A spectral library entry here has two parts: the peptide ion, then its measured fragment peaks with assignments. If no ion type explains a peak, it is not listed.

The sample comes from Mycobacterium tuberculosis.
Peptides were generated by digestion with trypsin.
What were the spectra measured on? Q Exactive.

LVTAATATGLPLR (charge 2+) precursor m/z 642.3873
145.096: 183 internal TA-28;
173.091: 430 internal TA;
175.118: 318 y1;
185.163: 999 a2;
213.160: 500 b2;
244.131: 196 internal TAA;
296.195: 215 b3-18;
314.205: 298 b3;
368.227: 191 y3-17;
385.257: 265 y3;
555.362: 300 y5;
656.414: 449 y6;
727.441: 258 y7;
828.494: 713 y8;
899.515: 550 b10;
970.573: 422 y10;
1071.620: 781 y11
Estimated confidence: firm

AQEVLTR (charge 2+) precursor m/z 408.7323
101.072: 148 immonium Q;
175.120: 821 y1;
183.077: 467 b2-17;
200.104: 346 b2;
276.164: 234 y2;
389.249: 257 y3;
488.320: 450 y4;
617.369: 999 y5;
728.389: 261 y6-17
Estimated confidence: firm

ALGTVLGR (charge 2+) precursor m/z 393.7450
157.133: 999 a2;
158.092: 158 y1-17;
159.078: 135 internal GT;
175.118: 548 y1;
185.129: 226 b2;
232.139: 109 y2;
258.147: 103 internal GTV;
345.226: 276 y3;
444.298: 127 y4;
545.342: 228 y5;
584.355: 183 y6-18;
602.368: 932 y6
Estimated confidence: firm